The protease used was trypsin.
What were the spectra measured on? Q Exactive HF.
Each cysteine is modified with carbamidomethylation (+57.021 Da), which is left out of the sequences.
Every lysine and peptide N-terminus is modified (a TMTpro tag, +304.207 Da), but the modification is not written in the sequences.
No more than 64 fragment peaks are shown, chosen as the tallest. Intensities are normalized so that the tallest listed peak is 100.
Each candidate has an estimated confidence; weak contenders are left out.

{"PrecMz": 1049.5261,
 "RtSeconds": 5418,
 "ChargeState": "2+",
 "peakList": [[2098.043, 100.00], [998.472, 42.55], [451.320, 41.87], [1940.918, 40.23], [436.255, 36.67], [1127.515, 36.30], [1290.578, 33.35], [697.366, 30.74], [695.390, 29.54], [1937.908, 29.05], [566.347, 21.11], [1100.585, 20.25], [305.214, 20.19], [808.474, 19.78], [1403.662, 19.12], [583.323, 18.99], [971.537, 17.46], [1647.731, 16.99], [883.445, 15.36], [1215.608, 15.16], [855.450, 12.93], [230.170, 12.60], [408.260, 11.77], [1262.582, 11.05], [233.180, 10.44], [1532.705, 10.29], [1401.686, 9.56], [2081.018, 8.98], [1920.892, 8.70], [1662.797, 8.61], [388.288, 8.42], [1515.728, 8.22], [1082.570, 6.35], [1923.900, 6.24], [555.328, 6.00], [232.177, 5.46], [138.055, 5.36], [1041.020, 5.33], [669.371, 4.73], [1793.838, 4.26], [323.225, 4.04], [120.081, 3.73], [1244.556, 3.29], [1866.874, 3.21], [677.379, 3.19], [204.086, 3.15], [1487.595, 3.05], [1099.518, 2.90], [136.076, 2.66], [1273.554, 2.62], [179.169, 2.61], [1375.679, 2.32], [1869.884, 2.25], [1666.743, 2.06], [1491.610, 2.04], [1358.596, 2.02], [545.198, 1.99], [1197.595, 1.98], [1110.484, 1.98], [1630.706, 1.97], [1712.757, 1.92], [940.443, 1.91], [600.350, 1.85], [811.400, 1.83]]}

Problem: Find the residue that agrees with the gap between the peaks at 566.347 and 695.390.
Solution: The distance between the peaks is 129.043, which fits the residue mass of glutamate (E), 129.043.

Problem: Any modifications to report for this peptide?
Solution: No, there is none to report.

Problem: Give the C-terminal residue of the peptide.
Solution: Lysine, i.e. K.

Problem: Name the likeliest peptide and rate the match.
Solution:
  MFNWDEYIEDK (99%)

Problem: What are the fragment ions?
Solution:
y1 451.32
y2 566.35
y3 695.39
y4 808.47
y5 971.54
y6 1100.59
y7 1215.61
y8 1401.69
y9 1515.73
y10 1662.80
b1 436.26
b2 583.32
b3 697.37
b4 883.45
b5 998.47
b6 1127.52
b7 1290.58
b8 1403.66
b9 1532.71
b10 1647.73
y3-H2O 677.38
y6-H2O 1082.57
y7-H2O 1197.60
b6-NH3 1110.48
b7-NH3 1273.55
b10-NH3 1630.71
a1 408.26
a2 555.33
a3 669.37
a4 855.45
a6 1099.52
a7 1262.58
prec-NH3²⁺ 1041.02
prec 2098.04
internal NWDE 545.20
immonium F 120.08
immonium Y 136.08
intact tag 305.21

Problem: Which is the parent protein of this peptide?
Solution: Sodium channel protein type 2 subunit alpha (Scn2a, P04775), residues 313 to 323; it is shared, with other genes numbering 1.